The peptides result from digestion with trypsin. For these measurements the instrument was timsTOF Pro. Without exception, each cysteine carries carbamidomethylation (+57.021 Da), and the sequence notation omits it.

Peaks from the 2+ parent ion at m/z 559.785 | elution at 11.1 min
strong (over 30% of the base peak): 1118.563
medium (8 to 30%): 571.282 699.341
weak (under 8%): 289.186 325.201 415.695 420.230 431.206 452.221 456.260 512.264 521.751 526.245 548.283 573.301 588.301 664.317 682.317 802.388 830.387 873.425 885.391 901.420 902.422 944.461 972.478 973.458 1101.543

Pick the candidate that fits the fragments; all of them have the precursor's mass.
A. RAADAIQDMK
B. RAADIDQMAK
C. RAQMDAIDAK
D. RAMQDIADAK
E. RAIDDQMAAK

Answer: E (RAIDDQMAAK).

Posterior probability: 99%
Marked peaks: y3 289.186, y4 420.230, y5 548.283, b4 456.260, b5 571.282, b6 699.341, b7 830.387, b7++ 415.695, b8 901.420, y8-H2O 873.425, y9-H2O 944.461, b6-NH3 682.317, a7 802.388, p 1118.563